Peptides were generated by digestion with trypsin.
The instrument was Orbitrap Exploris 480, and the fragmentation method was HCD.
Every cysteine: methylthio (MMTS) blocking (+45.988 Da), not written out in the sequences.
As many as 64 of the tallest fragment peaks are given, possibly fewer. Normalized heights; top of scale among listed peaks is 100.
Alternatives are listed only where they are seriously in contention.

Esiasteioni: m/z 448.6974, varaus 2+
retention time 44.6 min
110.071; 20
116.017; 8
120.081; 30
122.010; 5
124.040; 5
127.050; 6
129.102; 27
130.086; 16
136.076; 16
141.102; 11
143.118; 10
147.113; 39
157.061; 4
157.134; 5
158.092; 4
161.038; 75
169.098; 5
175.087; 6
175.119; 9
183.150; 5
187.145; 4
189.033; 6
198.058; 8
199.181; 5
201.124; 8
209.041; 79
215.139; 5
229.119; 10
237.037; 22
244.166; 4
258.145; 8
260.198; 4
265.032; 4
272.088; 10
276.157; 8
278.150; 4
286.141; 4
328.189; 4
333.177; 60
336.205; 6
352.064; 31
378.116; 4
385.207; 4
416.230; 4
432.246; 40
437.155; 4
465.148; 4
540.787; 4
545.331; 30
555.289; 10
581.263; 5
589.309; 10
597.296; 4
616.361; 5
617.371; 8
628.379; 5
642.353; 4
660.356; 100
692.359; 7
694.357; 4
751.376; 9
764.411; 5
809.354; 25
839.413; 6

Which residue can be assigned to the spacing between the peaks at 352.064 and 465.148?
The gap is 113.084, which matches leucine or isoleucine (L/I), residue mass 113.084.

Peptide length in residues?
It has 8 residues.

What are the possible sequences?
SCDLVGEK
Match probability: 99%
Other candidates: nothing close

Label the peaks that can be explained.
129.102 is y1-H2O, 130.086 is y1-NH3, 147.113 is y1, 201.124 is internal-DL-CO, 209.041 is a2, 229.119 is internal-DL, 237.037 is b2, 258.145 is y2-H2O, 265.032 is internal-CD, 276.157 is y2, 286.141 is internal-VGE, 328.189 is internal-DLV, 333.177 is y3, 352.064 is b3, 378.116 is internal-CDL, 385.207 is internal-DLVG, 432.246 is y4, 437.155 is a4, 465.148 is b4, 545.331 is y5, 660.356 is y6, 809.354 is y7

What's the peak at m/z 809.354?
It is y7 at m/z 809.354: the last 7 residues (CDLVGEK), charge 1+.